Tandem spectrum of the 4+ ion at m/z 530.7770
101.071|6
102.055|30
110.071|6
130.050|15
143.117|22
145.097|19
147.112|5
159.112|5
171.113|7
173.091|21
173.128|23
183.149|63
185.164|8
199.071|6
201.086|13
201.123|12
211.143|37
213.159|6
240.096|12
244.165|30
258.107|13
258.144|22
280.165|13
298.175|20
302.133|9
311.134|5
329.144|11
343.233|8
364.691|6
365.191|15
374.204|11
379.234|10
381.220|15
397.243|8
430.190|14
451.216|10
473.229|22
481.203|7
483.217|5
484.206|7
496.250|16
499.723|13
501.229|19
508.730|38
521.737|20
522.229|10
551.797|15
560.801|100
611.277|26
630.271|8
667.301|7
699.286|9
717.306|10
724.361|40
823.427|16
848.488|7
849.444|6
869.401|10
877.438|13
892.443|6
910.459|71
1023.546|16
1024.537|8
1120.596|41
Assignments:
101.071  immonium Q
102.055  immonium E
110.071  immonium H
143.117  int. LG-CO
145.097  a2
147.112  y1
171.113  int. LG
173.091  b2
173.128  int. SL-CO
183.149  int. IP-CO
185.164  int. VL-CO
201.086  int. AE
201.123  int. SL
211.143  int. IP
213.159  int. VL
240.096  int. EQ-H2O
244.165  y2
258.107  int. EQ
258.144  int. SLG
280.165  int. PLS-H2O
298.175  int. PLS
302.133  b3
311.134  int. AEQ-H2O
329.144  int. AEQ
374.204  y10 3+
381.220  y3
397.243  int. PLSV
430.190  b4
481.203  int. LDDH
483.217  b5-H2O
484.206  b5-NH3
496.250  y4
501.229  b5
551.797  y10-H2O 2+
560.801  y10 2+
611.277  y5
630.271  b6
699.286  b7-H2O
717.306  b7
724.361  y6
823.427  y7
869.401  b9-H2O
892.443  y8-H2O
910.459  y8
1023.546  y9
1120.596  y10
Best match: TAEQAESLGIPLSVLDDHPK (99%)
Modifications: none; Molecular formula: C92H150N24O33; Calculated mass: 2119.0797 Da; Intensity explained: 80%; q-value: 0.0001; Protein: ribose-5-phosphate isomerase (AXG93_855s1030, A0A176VWL8); Position in protein: 131-150; Species: Marchantia polymorpha; Observed mass: 2119.079 Da

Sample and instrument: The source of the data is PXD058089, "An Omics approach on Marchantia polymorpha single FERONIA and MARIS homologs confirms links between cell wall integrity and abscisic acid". The sample was sourced from Marchantia polymorpha. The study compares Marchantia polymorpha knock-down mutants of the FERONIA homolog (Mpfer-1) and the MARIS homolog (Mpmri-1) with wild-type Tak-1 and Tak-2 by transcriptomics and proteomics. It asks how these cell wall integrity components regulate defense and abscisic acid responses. Recorded for this sample: run type: fraction series; material: thallus with rhizoids; pooled conditions: Tak-1, Tak-2, Mpfer-1, Mpmri-1; extract: strong cation exchange fractionation; fraction: SCX fraction 6. The peptides come from proteins digested with trypsin. Which instrument and fragmentation? Q Exactive Plus and HCD.